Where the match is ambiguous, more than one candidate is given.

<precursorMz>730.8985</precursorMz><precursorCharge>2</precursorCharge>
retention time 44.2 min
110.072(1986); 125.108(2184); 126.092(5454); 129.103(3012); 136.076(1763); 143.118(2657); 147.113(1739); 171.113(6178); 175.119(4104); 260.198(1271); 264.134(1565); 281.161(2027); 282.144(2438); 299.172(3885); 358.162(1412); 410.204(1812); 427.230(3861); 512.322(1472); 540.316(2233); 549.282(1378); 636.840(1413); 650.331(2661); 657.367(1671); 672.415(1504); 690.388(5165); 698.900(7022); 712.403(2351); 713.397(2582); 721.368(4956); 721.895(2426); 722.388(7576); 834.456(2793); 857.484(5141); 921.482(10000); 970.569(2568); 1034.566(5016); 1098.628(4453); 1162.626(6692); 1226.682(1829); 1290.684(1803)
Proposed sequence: [Acetyl]-KQQISLATQM[Oxidation]VR
ID confidence: 0.90
Monoisotopic mass: 1459.7817 Da
Bond coverage: 9 of 11
Species: Mus musculus
Observed mass: 1459.782 Da
Interpreted peaks:
- a1, 143.118
- b1, 171.113
- y1, 175.119
- b2-H2O, 281.161
- b2-NH3, 282.144
- b2, 299.172
- b3-NH3, 410.204
- b3, 427.230
- a4, 512.322
- b4, 540.316
- y4, 549.282
- y11-H2O++, 636.840
- y5, 650.331
- y6-CH4SO, 657.367
- parent-CH4SO++, 698.900
- y6, 721.368
- parent-H2O++, 721.895
- parent-NH3++, 722.388
- y7, 834.456
- y8-CH4SO, 857.484
- y8, 921.482
- y9-CH4SO, 970.569
- y9, 1034.566
- y10-CH4SO, 1098.628
- y10, 1162.626
- y11-CH4SO, 1226.682
- y11, 1290.684

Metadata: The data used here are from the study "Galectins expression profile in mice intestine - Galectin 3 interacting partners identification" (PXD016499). Organism(s): Mus musculus. Digestion was done with trypsin. Fragmentation = HCD.